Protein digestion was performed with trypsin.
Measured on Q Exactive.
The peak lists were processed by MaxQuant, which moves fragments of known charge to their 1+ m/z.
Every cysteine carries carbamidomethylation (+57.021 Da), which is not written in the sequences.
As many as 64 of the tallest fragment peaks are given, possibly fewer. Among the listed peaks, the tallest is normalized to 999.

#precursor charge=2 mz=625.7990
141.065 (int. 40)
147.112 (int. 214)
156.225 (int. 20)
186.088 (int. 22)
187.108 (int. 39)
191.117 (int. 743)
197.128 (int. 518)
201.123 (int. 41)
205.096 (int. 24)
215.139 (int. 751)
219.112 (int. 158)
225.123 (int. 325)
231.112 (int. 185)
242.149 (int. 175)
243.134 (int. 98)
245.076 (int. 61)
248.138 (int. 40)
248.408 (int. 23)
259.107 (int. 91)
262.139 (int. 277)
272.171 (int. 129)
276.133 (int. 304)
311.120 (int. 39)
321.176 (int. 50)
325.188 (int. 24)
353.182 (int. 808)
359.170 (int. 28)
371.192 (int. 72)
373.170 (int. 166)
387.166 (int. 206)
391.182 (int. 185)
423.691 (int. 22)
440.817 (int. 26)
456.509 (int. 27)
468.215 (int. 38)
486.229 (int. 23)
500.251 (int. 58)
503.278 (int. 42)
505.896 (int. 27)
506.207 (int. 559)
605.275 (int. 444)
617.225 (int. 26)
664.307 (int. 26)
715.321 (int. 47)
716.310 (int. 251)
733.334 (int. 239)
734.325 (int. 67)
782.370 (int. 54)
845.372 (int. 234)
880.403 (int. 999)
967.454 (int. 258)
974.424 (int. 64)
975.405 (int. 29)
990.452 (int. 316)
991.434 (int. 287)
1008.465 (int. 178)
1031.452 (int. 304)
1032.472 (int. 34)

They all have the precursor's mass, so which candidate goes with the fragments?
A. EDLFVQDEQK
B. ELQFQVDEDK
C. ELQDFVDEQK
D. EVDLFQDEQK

B (ELQFQVDEDK).

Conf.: confident
Matched peaks:
147.112  y1
215.139  a2
225.123  b2-H2O
242.149  internal-LQ
243.134  b2
245.076  internal-DE
248.138  internal-QF-CO
262.139  y2
276.133  internal-QF
353.182  b3-H2O
371.192  b3
373.170  y3-H2O
391.182  y3
500.251  b4-H2O
506.207  y4
605.275  y5
715.321  y6-H2O
716.310  y6-NH3
733.334  y6
880.403  y7
990.452  y8-H2O
991.434  y8-NH3
1008.465  y8